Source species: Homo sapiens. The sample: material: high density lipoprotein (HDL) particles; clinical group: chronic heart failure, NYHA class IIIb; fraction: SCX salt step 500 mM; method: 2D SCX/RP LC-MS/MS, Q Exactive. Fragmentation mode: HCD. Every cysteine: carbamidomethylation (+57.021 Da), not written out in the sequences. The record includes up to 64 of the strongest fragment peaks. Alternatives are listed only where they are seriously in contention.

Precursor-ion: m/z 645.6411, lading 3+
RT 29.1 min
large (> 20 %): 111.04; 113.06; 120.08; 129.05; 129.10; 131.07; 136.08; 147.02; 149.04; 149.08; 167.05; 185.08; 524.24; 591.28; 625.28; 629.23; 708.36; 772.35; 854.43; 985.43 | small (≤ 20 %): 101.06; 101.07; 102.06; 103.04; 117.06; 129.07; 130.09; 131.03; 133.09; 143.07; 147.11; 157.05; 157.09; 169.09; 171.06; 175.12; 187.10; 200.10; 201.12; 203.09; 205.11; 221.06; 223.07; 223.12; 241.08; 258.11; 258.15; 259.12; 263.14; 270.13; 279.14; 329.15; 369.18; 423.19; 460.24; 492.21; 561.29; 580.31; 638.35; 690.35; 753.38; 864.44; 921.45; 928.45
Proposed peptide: AGAEYVVESTGVFTTM[Oxidation]EK (very high)
Mods: oxidation on M16; Molecular formula: C84H131N19O31S; Error: +1.8 ppm; Share of listed intensity explained: 40%; Bond coverage: 12 of 17; Protein: Glyceraldehyde-3-phosphate dehydrogenase (GAPDH, P04406); Protein positions: 90-107; Measured neutral mass: 1933.901 Da; Order taken from the database: A1-G2, E8-T10, G11-V12, M16-E17
Matched peaks: 101.07 a2 | 102.06 Imm-E | 120.08 Imm-F | 129.07 b2 | 129.10 y1-H2O | 130.09 y1-NH3 | 136.08 Imm-Y | 147.11 y1 | 200.10 b3 | 203.09 y3-H2O++ | 258.11 GAE internal | 258.15 y2-H2O | 329.15 b4 | 423.19 y3 | 460.24 y4-CH4SO | 492.21 b5 | 524.24 y4 | 561.29 y5-CH4SO | 591.28 b6 | 625.28 y5 | 690.35 b7 | 708.36 y6-CH4SO | 772.35 y6 | 928.45 y8